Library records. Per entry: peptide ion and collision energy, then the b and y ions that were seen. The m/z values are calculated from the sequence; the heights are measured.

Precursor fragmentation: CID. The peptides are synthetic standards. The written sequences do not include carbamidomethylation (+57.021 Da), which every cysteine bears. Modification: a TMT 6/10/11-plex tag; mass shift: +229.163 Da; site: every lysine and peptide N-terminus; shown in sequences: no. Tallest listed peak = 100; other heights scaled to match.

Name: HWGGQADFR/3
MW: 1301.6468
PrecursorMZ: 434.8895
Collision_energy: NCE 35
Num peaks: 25
175.119 7 y1+
184.118 2 b1++
254.629 5 y4++
277.158 15 b2++
305.669 47 b3++
318.659 3 y5++
322.187 87 y2+
334.179 30 b4++
347.169 2 y6++
367.229 84 b1+
375.680 2 y7++
398.209 90 b5++
437.214 2 y3+
468.720 16 y8++
491.241 100 b7++
508.251 54 y4+
553.308 10 b2+
564.775 2 b8++
610.330 10 b3+
636.310 11 y5+
667.351 12 b4+
693.331 26 y6+
750.353 19 y7+
795.410 1 b5+
936.432 1 y8+

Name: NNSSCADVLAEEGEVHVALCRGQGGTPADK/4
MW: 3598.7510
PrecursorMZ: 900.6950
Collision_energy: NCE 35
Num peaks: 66
330.200 2 y4++
376.276 22 y1+
458.256 4 b2+
491.303 4 y2+
501.775 2 y8++
520.610 1 y13+++
530.285 5 y9++
545.288 4 b3+
553.633 2 y14+++
562.340 2 y3+
599.319 10 y15+++
608.336 2 y10++
632.320 12 b4+
659.393 19 y4+
688.351 11 y11++
694.364 10 y18+++
737.378 8 y19+++
744.893 12 y12++
760.440 6 y5+
780.412 22 y13++
792.351 5 b5+
804.071 9 y21+++
817.462 9 y6+
829.946 25 y14++
841.766 5 y22+++
847.739 69 b21+++
863.388 16 b6+
874.483 100 y7+
874.788 70 y23+++
909.432 6 b23+++
928.439 4 b24+++
936.810 4 y25+++
947.447 4 b25+++
948.010 19 y16++
971.444 22 b16++
978.415 22 b7+
981.129 18 b26+++
990.153 5 y26+++
1002.542 5 y8+
1012.531 2 y17++
1013.480 15 b27+++
1019.164 5 y27+++
1020.978 5 b17++
1041.042 15 y18++
1048.175 2 y28+++
1056.497 9 b18++
1059.563 6 y9+
1077.483 20 b8+
1086.189 5 y29+++
1105.563 20 y19++
1113.039 6 b19++
1170.084 15 y20++
1190.567 16 b9+
1193.054 5 b20++
1205.603 25 y21++
1215.664 8 y10+
1261.604 10 b10+
1299.615 2 b22++
1363.645 1 b23++
1390.647 4 b11+
1392.156 4 b24++
1404.711 1 y25++
1420.666 6 b25++
1519.690 2 b12+
1705.754 2 b14+
1804.822 4 b15+

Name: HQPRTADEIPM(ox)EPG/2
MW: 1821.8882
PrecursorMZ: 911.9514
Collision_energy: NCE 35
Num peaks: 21
367.229 7 b1+
495.288 7 b2+
518.280 15 b7++
546.223 27 y5+
582.802 10 b8++
592.340 1 b3+
616.285 4 y11++
639.344 16 b9++
659.307 4 y6+
687.870 5 b10++
748.442 3 b4+
761.388 14 b11++
788.349 1 y7+
825.909 100 b12++
849.489 5 b5+
874.435 4 b13++
1035.553 33 b7+
1164.596 17 b8+
1277.680 70 b9+
1328.615 9 y12+
1456.674 2 y13+

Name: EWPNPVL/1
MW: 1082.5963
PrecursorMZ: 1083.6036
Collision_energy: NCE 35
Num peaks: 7
328.223 2 y3+
539.319 7 y5+
545.292 100 b2+
642.345 4 b3+
756.388 57 b4+
853.441 10 b5+
952.509 57 b6+

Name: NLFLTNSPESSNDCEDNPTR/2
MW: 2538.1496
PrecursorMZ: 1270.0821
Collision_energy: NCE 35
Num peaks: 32
373.219 7 y3+
457.297 38 b2+
487.262 96 y4+
602.289 12 y5+
604.366 74 b3+
717.450 57 b4+
731.332 5 y6+
804.316 2 y14++
818.497 36 b5+
861.337 1 y15++
891.362 100 y7+
932.540 44 b6+
1006.389 8 y8+
1019.572 59 b7+
1098.479 2 y19++
1116.625 3 b8+
1120.432 7 y9+
1207.464 25 y10+
1245.668 23 b9+
1294.496 29 y11+
1332.700 5 b10+
1419.732 4 b11+
1423.539 3 y12+
1520.592 50 y13+
1533.775 4 b12+
1607.624 24 y14+
1648.802 28 b13+
1721.667 16 y15+
1808.832 2 b14+
1822.714 17 y16+
1935.798 8 y17+
1937.875 23 b15+

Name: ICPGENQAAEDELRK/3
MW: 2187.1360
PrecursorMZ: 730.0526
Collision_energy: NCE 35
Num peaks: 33
323.234 22 y3++
343.254 24 b1+
376.276 24 y1+
387.755 30 y4++
445.269 22 y5++
503.285 39 b2+
509.790 4 y6++
532.377 4 y2+
545.309 4 y7++
580.827 4 y8++
645.461 9 y3+
657.359 7 b4+
701.878 30 y10++
766.399 6 y11++
774.503 13 y4+
786.402 28 b5+
794.910 20 y12++
843.436 100 y13++
889.530 6 y5+
900.445 6 b6+
906.941 13 b14++
923.452 98 y14++
1018.573 7 y6+
1028.503 9 b7+
1089.610 7 y7+
1099.540 6 b8+
1160.647 6 y8+
1170.578 4 b9+
1299.620 13 b10+
1402.749 4 y10+
1414.647 20 b11+
1543.690 6 b12+
1685.866 2 y13+